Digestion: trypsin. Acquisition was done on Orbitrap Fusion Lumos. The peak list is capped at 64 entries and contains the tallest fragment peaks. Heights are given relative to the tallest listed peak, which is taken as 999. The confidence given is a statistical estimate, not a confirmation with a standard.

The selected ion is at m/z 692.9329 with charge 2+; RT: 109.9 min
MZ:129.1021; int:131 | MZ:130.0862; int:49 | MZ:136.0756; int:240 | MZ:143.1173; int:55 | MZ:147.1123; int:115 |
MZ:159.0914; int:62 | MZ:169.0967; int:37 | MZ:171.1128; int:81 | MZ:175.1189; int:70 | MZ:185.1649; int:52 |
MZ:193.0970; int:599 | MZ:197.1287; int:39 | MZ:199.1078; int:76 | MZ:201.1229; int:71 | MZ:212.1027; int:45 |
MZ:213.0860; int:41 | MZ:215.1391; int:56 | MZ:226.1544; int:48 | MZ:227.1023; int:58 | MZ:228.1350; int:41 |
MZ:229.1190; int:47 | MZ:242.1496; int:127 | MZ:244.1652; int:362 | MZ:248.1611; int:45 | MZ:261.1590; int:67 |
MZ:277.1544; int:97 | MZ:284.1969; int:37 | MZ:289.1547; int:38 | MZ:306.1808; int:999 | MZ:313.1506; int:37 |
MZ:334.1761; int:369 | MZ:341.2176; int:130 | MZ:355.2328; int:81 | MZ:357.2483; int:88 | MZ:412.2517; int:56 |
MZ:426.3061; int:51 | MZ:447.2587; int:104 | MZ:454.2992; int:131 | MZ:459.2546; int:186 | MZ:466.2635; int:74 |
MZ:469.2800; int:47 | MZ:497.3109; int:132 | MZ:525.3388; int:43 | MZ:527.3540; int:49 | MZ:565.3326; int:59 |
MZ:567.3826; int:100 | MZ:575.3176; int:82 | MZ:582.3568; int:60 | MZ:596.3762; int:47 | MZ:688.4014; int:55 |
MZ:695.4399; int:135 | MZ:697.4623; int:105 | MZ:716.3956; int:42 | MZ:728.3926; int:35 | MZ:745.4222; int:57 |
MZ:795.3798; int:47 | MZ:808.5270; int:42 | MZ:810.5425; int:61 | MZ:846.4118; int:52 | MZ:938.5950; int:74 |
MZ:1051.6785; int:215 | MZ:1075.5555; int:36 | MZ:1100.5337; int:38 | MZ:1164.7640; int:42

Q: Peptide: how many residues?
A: The peptide is 12 residues long.

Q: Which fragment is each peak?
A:
y1-H2O	129.10
y1-NH3	130.09
Y immonium	136.08
int LG-CO	143.12
y1	147.11
int LG	171.11
a1	193.10
y2-H2O	226.15
int LQ	242.15
y2	244.17
int LGI	284.20
a2	306.18
b2	334.18
int GIAV	341.22
int LLQ	355.23
y3	357.25
int LQLG	412.25
b3	447.26
y5	527.35
b4	575.32
b5	688.40
y7	697.46
b6-NH3	728.39
b6	745.42
y8	810.54
y9	938.60
y10	1051.68
y11	1164.76

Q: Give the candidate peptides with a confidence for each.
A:
- [+57.0215]-YLLQLGIAVIPK (prob. 0.85)
- anything else (prob. 0.15)

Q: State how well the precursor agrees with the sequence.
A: Calculated m/z 692.9318 implies an error of +1.6 ppm.

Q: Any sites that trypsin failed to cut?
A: It has none.

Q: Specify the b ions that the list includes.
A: b2, b3, b4, b5 and b6.